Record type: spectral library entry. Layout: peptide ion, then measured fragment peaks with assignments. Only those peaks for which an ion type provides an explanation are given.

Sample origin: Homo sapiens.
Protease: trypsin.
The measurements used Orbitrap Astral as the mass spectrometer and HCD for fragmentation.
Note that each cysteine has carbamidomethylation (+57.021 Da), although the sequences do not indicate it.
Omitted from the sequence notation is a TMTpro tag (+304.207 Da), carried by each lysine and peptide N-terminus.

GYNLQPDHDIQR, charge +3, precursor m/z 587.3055
639.340   100.0 (b3);
880.426   53.5 (y7);
668.345   43.4 (y5);
525.296   30.2 (b2);
362.236   24.4 (b1);
416.260   23.1 (y3);
752.424   22.2 (b4);
175.118   19.1 (y1);
136.075   17.0 (Imm-Y);
531.286   12.9 (y4);
611.345   12.4 (a3);
392.191   12.1 (y6 2+);
110.071   11.1 (Imm-H);
465.171   10.9 (internal PDHD);
496.232   9.3 (y8-NH3 2+);
303.176   7.6 (y2);
334.675   6.7 (y5 2+);
497.302   6.3 (a2);
440.715   5.8 (y7 2+);
350.147   5.3 (internal PDH);
783.375   5.2 (y6);
229.117   4.9 (internal DI);
213.086   4.4 (internal PD);
991.457   4.3 (y8-NH3);
242.149   4.2 (internal LQ);
366.175   4.1 (internal HDI);
278.113   4.0 (internal YN);
706.311   4.0 (internal PDHDIQ);
112.086   3.6 (Imm-R-NH3);
253.093   3.6 (internal DH);
185.093   3.1 (internal PD-CO);
862.412   3.1 (y7-H2O);
651.319   3.0 (y5-NH3);
514.259   2.7 (y4-NH3);
368.118   2.6 (internal DHD);
158.092   2.6 (y1-NH3);
383.187   2.6 (y6-H2O 2+)
P(correct): 0.99